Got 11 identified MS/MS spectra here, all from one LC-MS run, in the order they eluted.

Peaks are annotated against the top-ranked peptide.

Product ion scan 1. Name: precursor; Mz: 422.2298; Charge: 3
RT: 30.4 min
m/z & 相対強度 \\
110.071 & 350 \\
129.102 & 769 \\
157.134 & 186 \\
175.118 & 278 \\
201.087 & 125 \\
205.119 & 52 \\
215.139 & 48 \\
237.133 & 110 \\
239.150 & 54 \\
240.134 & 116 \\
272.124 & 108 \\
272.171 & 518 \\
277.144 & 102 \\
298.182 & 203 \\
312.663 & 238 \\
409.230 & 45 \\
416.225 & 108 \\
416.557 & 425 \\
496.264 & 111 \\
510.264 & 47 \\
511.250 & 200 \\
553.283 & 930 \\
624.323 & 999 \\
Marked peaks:
ion	m/z
immonium H	110.07
y1	175.12
internal-AE	201.09
y3++	205.12
b2-H2O	239.15
b2-NH3	240.13
internal-AEA	272.12
y2	272.17
y5++	277.14
y6++	312.66
y3	409.23
precursor-H2O+++	416.23
precursor-NH3+++	416.56
y4	496.26
b5-H2O	510.26
b5-NH3	511.25
y5	553.28
y6	624.32
Best match: QKAEALAGSHPR [high, 99%]
Matched intensity: 79%
Bonds covered: 6 of 11
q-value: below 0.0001
Residues whose order the peaks leave open: Q1-L6

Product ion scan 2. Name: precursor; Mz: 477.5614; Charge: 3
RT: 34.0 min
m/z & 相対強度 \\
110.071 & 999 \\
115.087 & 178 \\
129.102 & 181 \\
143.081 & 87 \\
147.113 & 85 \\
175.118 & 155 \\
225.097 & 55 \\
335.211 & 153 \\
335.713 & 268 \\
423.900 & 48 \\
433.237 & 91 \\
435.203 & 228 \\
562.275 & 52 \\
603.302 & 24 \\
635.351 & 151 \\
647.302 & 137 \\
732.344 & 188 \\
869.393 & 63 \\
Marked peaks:
ion	m/z
immonium H	110.07
y1	175.12
b2	225.10
y6++	435.20
b5	562.28
y4	603.30
y10++	647.30
y5	732.34
y6	869.39
Best match: HSLSHHENWQR [high, 99%]
Matched intensity: 60%
Bonds covered: 6 of 10
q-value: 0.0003
Residues whose order the peaks leave open: L3-H5, N8-Q10

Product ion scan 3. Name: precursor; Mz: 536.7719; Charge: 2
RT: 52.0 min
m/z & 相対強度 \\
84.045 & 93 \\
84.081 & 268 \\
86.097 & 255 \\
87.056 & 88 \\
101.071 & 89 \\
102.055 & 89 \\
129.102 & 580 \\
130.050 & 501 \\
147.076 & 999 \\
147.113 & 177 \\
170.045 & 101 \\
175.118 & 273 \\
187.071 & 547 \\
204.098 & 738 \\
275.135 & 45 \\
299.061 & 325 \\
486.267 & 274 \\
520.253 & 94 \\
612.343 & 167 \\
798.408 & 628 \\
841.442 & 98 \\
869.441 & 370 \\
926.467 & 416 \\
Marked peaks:
ion	m/z
immonium E-H2O	84.05
immonium L/I	86.10
immonium Q	101.07
immonium E	102.06
y1-NH3	130.05
y1	147.08
y2-NH3	187.07
y2	204.10
y3	275.14
b6	612.34
b8	798.41
b9	869.44
b10	926.47
Best match: GRLIGDGEAGQ [fairly high, 90%]
Matched intensity: 68%
Bonds covered: 4 of 10
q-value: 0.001
Residues whose order the peaks leave open: G1-D6, G7-E8

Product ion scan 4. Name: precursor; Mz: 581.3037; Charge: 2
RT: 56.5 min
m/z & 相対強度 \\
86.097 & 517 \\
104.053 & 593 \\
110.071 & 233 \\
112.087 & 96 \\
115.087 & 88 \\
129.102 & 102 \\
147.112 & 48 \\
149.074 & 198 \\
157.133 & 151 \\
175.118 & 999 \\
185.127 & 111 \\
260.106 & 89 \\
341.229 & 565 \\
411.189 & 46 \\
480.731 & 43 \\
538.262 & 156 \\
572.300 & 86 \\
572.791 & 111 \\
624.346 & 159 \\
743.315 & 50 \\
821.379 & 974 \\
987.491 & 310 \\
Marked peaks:
ion	m/z
immonium L/I	86.10
immonium R-NH3	112.09
a2	157.13
y1	175.12
b2	185.13
b3	341.23
y7++	411.19
y8-NH3++	480.73
y4	538.26
precursor-H2O++	572.30
precursor-NH3++	572.79
b6	624.35
y7	821.38
b9	987.49
Best match: LARPGEFSER [fairly high, 90%]
Matched intensity: 76%
Bonds covered: 4 of 9
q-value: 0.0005
Residues whose order the peaks leave open: L1-A2, P4-E6, F7-E9

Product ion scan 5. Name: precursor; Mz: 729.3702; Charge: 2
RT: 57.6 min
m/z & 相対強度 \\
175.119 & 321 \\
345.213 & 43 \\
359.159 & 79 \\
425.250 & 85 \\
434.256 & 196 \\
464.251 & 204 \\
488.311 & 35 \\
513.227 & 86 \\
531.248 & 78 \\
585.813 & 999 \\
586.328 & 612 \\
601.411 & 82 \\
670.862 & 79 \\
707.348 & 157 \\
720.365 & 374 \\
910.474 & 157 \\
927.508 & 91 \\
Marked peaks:
ion	m/z
y1	175.12
b4	359.16
y8++	464.25
b6-H2O	513.23
b6	531.25
y11++	585.81
precursor-H2O++	720.37
y8-NH3	910.47
y8	927.51
Best match: ATDAATPEDAALRR [fairly high, 90%]
Matched intensity: 65%
Bonds covered: 4 of 13
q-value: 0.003
Residues whose order the peaks leave open: A1-D3, A5-T6, P7-R13

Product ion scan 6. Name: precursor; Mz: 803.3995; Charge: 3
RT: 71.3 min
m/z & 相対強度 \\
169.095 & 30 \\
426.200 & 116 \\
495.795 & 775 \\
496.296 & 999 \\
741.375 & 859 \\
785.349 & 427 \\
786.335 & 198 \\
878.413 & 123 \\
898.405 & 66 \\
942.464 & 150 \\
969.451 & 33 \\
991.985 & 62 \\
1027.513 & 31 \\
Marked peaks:
ion	m/z
b5	426.20
y20+++	741.38
y15++	878.41
y7	898.41
y16++	942.46
y8	969.45
y17++	991.99
b19++	1027.51
Best match: ADPAAVKVSDEEVKAHYDQHAK [fairly high, 90%]
Matched intensity: 37%
Bonds covered: 7 of 21
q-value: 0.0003
Residues whose order the peaks leave open: A1-D2, P3-A5, V8-K14, H16-Q19, H20-K22

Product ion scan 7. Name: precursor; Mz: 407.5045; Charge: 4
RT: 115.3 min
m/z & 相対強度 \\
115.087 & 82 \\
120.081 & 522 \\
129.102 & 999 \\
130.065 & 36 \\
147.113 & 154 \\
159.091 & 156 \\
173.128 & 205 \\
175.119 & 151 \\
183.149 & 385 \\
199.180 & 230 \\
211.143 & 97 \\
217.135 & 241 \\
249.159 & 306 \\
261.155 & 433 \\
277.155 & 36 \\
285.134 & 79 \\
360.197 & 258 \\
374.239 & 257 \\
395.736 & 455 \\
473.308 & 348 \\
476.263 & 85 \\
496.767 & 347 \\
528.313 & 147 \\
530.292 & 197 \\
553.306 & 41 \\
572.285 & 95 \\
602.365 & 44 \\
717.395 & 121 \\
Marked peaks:
ion	m/z
immonium F	120.08
y1-H2O	129.10
y1	147.11
y2	261.16
y3	374.24
y4	473.31
b10++	528.31
b7	717.40
Best match: KAFEAGLKPIVVINK [fairly high, 90%]
Matched intensity: 46%
Bonds covered: 6 of 14
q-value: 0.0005
Residues whose order the peaks leave open: K1-L7, K8-I10

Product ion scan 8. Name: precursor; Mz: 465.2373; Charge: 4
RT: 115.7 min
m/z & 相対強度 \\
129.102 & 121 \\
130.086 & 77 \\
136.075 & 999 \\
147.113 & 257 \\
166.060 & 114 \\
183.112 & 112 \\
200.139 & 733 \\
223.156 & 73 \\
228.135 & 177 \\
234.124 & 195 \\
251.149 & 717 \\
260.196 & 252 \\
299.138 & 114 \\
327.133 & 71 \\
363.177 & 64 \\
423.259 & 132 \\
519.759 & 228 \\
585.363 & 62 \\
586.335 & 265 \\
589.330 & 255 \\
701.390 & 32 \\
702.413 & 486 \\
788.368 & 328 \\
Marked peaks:
ion	m/z
y1-H2O	129.10
y1-NH3	130.09
immonium Y	136.08
y1	147.11
a2	223.16
b2	251.15
y2	260.20
internal-YY-CO	299.14
internal-YY	327.13
internal-HPQ	363.18
y3	423.26
b9++	519.76
Best match: LHPQHPNVDYAYYLK [fairly high, 90%]
Matched intensity: 53%
Bonds covered: 5 of 14
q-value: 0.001
Residues whose order the peaks leave open: L1-H2, P3-D9, Y10-Y12

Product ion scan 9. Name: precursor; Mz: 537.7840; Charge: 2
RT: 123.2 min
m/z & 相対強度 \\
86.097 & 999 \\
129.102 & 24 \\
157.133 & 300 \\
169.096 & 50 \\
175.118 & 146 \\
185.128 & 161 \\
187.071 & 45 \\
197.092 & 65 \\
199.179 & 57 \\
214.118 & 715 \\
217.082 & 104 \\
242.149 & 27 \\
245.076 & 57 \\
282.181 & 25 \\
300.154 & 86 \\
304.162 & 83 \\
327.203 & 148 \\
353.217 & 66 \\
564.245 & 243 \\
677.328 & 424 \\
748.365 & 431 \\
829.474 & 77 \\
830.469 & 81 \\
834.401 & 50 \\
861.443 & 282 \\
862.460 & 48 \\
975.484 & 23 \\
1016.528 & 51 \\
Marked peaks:
ion	m/z
immonium L/I	86.10
internal-LA-CO	157.13
y1	175.12
internal-LA	185.13
b2-NH3	197.09
b2	214.12
y2	304.16
b3	327.20
y4	564.25
y5	677.33
y6	748.37
y7	861.44
y8	975.48
Best match: VNLALMEER [high, 99%]
Matched intensity: 83%
Bonds covered: 7 of 8
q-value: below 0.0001
Residues whose order the peaks leave open: M6-E7

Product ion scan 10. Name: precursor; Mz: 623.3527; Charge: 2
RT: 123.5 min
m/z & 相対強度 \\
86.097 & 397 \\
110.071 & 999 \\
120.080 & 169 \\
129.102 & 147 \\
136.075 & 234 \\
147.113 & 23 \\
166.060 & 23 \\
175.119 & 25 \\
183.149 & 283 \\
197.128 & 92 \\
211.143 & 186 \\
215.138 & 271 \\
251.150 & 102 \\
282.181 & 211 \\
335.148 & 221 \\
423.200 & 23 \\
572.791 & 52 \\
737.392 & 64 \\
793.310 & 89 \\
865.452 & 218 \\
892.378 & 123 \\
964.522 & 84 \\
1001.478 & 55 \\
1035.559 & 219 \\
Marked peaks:
ion	m/z
immonium L/I	86.10
immonium F	120.08
y1	175.12
a2	183.15
b2	211.14
b3	282.18
y6	737.39
y7	865.45
y8	964.52
y9	1035.56
Best match: PLAVQFTQVSR [high, 99%]
Matched intensity: 43%
Bonds covered: 5 of 10
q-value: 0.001
Residues whose order the peaks leave open: P1-L2, F6-S10

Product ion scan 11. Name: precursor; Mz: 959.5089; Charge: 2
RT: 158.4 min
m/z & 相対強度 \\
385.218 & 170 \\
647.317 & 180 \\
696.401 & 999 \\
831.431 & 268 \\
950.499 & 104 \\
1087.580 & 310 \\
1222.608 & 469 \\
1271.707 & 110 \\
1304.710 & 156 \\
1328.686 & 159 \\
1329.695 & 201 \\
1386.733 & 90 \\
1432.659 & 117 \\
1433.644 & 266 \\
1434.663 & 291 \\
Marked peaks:
ion	m/z
y3	385.22
b6	647.32
y6	696.40
b8	831.43
precursor-H2O++	950.50
y9	1087.58
b11	1222.61
y11	1271.71
y12	1386.73
Best match: KANFADAIYLDPLTHTK [fairly high, 90%]
Matched intensity: 69%
Bonds covered: 5 of 16
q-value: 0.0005
Residues whose order the peaks leave open: K1-A5, A7-I8, Y9-D11, P12-T14, H15-K17

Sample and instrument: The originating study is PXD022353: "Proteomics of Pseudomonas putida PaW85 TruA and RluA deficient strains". The biological material was derived from Pseudomonas putida KT2440. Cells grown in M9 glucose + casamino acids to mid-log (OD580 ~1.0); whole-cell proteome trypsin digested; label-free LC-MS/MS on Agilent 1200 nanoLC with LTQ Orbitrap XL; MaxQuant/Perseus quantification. Conditions of this sample: strain: PaW85 (KT2440 isogenic); material: whole cells; genotype: wild type; medium: M9 glucose + casamino acids; time: mid-log phase. Proteolysis: trypsin. The instrument in this experiment was LTQ Orbitrap XL.